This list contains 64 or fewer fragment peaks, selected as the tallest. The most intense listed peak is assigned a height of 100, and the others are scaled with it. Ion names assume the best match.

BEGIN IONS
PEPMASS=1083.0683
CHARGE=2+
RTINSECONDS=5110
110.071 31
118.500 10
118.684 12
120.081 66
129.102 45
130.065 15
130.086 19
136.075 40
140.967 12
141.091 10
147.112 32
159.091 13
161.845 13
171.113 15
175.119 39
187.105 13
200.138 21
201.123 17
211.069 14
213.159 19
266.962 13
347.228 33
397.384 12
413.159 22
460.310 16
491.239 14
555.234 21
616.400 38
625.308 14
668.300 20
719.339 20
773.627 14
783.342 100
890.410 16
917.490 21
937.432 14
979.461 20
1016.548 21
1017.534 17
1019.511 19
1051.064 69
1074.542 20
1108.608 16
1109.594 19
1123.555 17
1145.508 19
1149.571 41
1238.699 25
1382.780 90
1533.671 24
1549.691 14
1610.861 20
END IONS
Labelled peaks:
imm H: 110.07
y1-H2O: 129.10
y1-NH3: 130.09
y1: 147.11
internal GL: 171.11
internal IS: 201.12
internal LV: 213.16
y3: 347.23
b4: 413.16
y4: 460.31
b6: 555.23
y6: 616.40
b8-CH4SO: 719.34
b8: 783.34
y9: 917.49
b10: 979.46
y10: 1016.55
precursor-CH4SO^2: 1051.06
precursor-NH3^2: 1074.54
b12: 1149.57
y14: 1382.78
Possible identities:
* HGAM(ox)AALDPVGLVGEN(deam)GVISLK 0.85
* none of these 0.15
Mods: oxidation on M4 and deamidation on N16; Calculated monoisotopic mass: 2164.1198 Da; Precursor mass error: +1.0 ppm; Cleavages seen: 10 of 21; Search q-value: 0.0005; Stretches of unproven order: H1-M4, L7-D8, P9-V10, G11-L12, G14-N16, G17-V18, S20-L21

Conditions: The analysed material came from Marchantia polymorpha. Sample details: run type: fraction series; material: thallus with rhizoids; pooled conditions: Tak-1, Tak-2, Mpfer-1, Mpmri-1; extract: strong cation exchange fractionation; fraction: SCX fraction 8. Digested with trypsin. Fragmentation by HCD; spectra measured on Q Exactive Plus.